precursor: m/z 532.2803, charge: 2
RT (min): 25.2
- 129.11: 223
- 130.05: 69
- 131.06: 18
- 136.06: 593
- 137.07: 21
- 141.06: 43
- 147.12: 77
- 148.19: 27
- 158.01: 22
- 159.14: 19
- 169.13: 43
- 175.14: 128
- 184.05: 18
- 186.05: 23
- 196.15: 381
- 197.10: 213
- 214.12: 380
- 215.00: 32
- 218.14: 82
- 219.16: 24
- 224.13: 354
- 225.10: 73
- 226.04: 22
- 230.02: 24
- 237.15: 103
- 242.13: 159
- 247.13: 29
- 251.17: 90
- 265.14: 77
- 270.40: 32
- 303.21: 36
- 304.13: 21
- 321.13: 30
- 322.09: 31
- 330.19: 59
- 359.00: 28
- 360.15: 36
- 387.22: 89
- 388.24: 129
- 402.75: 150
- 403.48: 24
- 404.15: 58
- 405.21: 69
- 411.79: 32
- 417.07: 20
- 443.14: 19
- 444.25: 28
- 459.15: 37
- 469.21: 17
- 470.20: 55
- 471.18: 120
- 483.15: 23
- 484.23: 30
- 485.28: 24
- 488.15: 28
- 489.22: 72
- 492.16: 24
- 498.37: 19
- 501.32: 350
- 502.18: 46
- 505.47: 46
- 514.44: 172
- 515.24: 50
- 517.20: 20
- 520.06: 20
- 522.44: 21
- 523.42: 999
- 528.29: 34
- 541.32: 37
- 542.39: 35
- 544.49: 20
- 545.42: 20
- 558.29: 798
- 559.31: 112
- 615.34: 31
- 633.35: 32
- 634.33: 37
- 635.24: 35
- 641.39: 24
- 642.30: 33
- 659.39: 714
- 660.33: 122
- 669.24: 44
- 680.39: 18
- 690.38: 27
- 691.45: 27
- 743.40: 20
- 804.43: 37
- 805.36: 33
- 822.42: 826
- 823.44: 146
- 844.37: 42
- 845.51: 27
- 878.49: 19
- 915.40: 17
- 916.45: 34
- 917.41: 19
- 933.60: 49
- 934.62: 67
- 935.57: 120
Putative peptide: QLYTGPTQR
Confidence in the match: very high, 99%
Elemental formula: C46H74N14O15
Theoretical neutral mass: 1062.5458 Da
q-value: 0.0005
Order not shown by the fragments: none
Annotated peaks: y1 at 175.14, y2 at 303.21, y3 at 404.15, y4 at 501.32, y4^2 at 251.17, y5 at 558.29, y6 at 659.39, y7 at 822.42, y8 at 935.57, b2 at 242.13, b3 at 405.21, y4-NH3 at 484.23, y5-NH3 at 541.32, y6-H2O at 641.39, y7-H2O at 804.43, y7-H2O^2 at 402.75, b2-H2O at 224.13, b3-NH3 at 388.24, b4-NH3 at 489.22, b7-H2O at 743.40, a2 at 214.12, b3-H2O or y3-NH3 at 387.22, prec-H2O^2 at 523.42, immonium Y at 136.06, y4 13C at 502.18, y5 13C at 559.31, y7 13C at 823.44

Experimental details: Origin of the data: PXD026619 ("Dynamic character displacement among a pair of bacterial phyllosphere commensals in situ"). The study covers Rhizobium sp. Leaf68 and Sphingomonas sp. Leaf257. The proteins had been digested by trypsin. Acquisition details: instrument Orbitrap Fusion, fragmentation HCD. Low-resolution MS/MS; allow 0.5 m/z on fragment masses.